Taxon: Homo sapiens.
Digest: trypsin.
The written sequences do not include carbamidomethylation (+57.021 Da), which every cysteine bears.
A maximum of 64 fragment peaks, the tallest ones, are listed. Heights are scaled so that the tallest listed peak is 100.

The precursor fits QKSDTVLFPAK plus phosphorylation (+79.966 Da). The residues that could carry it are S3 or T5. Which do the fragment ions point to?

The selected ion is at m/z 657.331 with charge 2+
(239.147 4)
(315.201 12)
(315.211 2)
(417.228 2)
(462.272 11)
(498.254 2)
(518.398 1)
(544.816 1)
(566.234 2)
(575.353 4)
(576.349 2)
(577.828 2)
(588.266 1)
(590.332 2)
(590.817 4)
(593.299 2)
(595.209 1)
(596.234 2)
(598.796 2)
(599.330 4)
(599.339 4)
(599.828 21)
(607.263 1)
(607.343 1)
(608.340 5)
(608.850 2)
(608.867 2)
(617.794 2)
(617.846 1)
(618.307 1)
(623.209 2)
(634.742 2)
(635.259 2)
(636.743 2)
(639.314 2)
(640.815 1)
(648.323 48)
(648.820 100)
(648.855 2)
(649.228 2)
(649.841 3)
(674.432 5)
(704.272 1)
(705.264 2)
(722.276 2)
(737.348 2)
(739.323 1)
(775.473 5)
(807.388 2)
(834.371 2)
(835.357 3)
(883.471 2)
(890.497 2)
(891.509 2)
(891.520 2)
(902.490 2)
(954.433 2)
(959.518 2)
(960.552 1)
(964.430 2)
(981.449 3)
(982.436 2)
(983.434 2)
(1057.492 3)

The site that agrees with y7 at 775.473 and y8 at 890.497 is S3 and not T5. S3 is the site: QKS(ph)DTVLFPAK.

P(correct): 99%
Marked peaks:
239.147	b2-H2O
315.201	y3
462.272	y4
575.353	y5
593.299	y10 2+
608.340	parent-H3PO4 2+
623.209	b5-NH3
648.323	parent-H2O 2+
648.820	parent-NH3 2+
674.432	y6
722.276	b6-NH3
775.473	y7
834.371	b7-H2O
835.357	b7-NH3
890.497	y8
959.518	y9-H3PO4
981.449	b8-H2O
982.436	b8-NH3
983.434	b8-NH3 iso1
1057.492	y9